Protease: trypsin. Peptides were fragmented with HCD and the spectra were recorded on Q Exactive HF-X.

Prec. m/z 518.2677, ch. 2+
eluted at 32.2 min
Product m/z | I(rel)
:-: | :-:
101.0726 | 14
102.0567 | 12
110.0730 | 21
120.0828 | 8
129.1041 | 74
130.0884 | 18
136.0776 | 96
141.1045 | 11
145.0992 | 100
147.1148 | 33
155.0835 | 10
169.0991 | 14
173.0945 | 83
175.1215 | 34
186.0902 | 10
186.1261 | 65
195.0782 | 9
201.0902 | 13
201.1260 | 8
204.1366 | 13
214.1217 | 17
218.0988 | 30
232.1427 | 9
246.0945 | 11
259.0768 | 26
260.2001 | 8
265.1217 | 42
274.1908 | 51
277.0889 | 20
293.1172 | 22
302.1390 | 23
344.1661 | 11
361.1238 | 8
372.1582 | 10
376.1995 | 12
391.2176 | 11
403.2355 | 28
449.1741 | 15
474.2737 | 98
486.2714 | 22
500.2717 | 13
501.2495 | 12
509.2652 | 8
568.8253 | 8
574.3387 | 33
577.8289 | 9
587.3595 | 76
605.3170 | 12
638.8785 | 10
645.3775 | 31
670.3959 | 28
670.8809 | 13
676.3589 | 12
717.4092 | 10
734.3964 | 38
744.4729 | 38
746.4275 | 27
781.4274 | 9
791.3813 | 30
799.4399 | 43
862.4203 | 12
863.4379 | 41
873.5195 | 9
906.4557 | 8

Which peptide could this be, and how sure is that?
TAEM[Oxidation]IAEVR (0.99)

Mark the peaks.
175.1215 y1
274.1908 y2
403.2355 y3
474.2737 y4
587.3595 y5
734.3964 y6
863.4379 y7
173.0945 b2
302.1390 b3
449.1741 b4
670.3959 y6-CH4SO
799.4399 y7-CH4SO
155.0835 b2-H2O
145.0992 a2
486.2714 parent-CH4SO 2+
509.2652 parent-H2O 2+
102.0567 imm E

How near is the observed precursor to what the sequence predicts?
The m/z should be 518.2606 in theory, so the error is +13.7 ppm.

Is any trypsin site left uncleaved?
There are none.

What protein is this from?
4-hydroxy-tetrahydrodipicolinate reductase (dapB, A0AAW8RC32, Carnobacterium divergens), residues 168 to 176; the same sequence is also encoded elsewhere (other genes: 1).

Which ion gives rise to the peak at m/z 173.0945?
The peak at m/z 173.0945 is the ion b2, which here means the first 2 residues (TA), charge 1+.